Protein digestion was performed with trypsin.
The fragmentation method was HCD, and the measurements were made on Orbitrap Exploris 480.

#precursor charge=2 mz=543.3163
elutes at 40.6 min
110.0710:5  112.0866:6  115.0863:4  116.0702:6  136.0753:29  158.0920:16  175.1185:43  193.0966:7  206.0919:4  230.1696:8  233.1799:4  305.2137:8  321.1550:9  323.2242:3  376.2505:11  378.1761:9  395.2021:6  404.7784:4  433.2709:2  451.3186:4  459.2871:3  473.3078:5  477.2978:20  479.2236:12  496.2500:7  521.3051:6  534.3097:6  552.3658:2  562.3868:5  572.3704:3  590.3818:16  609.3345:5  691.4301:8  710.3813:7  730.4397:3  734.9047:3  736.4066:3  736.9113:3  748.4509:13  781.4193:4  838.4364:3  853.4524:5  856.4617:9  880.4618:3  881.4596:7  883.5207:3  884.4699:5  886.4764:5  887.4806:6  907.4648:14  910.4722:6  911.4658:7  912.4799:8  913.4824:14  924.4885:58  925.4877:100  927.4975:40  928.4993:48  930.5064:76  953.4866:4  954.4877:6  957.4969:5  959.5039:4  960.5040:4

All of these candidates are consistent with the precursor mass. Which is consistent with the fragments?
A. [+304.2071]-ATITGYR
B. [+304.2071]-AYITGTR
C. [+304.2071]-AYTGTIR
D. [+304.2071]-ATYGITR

Best fit: A
Matched ions (b and y): 10 for A, 3 for B, 3 for C and 5 for D.

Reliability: 0.99
Explained peaks:
y1 +R	175.1185
y3 +GY	395.2021
y4 +T	496.2500
y5 +I	609.3345
y6 +T	710.3813
b1 +[+304.2071]-A	376.2505
b2 +T	477.2978
b3 +I	590.3818
b4 +T	691.4301
b5 +G	748.4509
y1-17	158.0920
y2-17	321.1550
y3-17	378.1761
y4-17	479.2236
b2-18	459.2871
b3-18	572.3704
b5-18	730.4397
a3	562.3868
precursor-18^2+	534.3097
immonium R-17	112.0866
immonium Y	136.0753
cleaved tag	305.2137